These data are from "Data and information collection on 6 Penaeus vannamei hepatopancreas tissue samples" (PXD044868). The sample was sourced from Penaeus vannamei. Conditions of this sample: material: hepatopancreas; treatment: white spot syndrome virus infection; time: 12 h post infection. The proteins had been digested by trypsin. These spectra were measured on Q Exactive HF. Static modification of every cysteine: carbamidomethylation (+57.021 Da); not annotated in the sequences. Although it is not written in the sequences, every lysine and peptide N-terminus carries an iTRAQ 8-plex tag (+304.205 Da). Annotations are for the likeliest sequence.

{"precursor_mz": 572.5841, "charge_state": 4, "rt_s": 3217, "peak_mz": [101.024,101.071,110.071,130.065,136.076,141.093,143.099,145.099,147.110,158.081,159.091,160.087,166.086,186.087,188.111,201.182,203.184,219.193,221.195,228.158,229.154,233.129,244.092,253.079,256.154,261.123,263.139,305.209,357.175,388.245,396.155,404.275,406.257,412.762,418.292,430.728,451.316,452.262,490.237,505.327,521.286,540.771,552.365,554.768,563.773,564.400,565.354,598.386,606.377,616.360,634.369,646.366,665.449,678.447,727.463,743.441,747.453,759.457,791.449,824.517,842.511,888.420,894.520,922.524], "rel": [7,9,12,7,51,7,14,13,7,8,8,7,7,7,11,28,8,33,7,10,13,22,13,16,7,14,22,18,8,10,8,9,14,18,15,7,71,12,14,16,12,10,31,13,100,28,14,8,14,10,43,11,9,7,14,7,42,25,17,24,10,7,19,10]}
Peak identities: 451.32 y1 +K, 552.37 y2 +T, 665.45 y3 +L, 406.26 b1 +T, 505.33 b2 +V, 606.38 b3 +T, 791.45 b5 +GQ, 101.07 imm Q
First choice: TVTGQIDQLQSFLTK (very strong)
Mods: only the fixed ones
Calculated mass: 2286.3045 Da
Protein match: Dystonin (C7M84_001424, A0A423TTR8)
Protein's organism: Penaeus vannamei
Observed mass: 2286.307 Da